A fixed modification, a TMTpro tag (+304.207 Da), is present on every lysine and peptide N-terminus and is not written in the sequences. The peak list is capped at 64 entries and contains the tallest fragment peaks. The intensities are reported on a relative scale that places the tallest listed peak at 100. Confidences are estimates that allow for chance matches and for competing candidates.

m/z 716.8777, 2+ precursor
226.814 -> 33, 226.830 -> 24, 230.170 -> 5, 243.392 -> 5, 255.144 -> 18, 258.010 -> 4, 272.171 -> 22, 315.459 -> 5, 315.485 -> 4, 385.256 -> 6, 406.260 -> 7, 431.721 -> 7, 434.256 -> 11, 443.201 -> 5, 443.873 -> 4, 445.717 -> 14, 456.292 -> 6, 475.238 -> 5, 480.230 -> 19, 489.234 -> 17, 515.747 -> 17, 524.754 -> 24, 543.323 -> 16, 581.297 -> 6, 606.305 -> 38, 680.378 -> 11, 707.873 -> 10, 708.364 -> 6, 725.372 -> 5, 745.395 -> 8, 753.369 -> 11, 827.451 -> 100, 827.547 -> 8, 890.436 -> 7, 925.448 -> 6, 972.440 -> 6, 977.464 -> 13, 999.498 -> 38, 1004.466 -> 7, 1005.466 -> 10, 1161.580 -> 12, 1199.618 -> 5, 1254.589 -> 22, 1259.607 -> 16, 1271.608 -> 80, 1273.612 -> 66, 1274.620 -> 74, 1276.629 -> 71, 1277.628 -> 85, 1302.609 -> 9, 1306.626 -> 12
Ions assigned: 272.171 [y2+]; 385.256 [y3+]; 456.292 [y4+]; 543.323 [y5+]; 680.378 [y6+]; 827.451 [y7+]; 999.498 [y9+]; 434.256 [b1+]; 606.305 [b3+]; 753.369 [b4+]; 890.436 [b5+]; 445.717 [b5++]; 977.464 [b6+]; 489.234 [b6++]; 524.754 [b7++]; 1161.580 [b8+]; 581.297 [b8++]; 255.144 [y2-NH3+]; 925.448 [y8-NH3+]; 480.230 [b6-H2O++]; 515.747 [b7-H2O++]; 406.260 [a1+]; 725.372 [a4+]; 707.873 [precursor-H2O++]; 708.364 [precursor-NH3++]; 443.201 [FHSA internal]
Potential peptides:
- EGDFHSALPR, probability 99%
Modifications: only the fixed ones | Error: -1.6 ppm | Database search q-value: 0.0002 | Protein: Fumarylacetoacetate hydrolase family protein (Bd0294, Q6MR07) | Location: 70-79 | Measured neutral mass: 1431.741 Da

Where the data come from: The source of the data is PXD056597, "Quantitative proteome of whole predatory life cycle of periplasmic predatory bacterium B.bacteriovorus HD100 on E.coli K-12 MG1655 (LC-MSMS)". Organism of origin: Bdellovibrio bacteriovorus HD100. Sample conditions: strain: HD100 and K-12 MG1655; material: cell pellet; genotype: wild type; medium: Ca/HEPES buffer. Peptides were generated by digestion with trypsin. These spectra were measured on Orbitrap Fusion Lumos.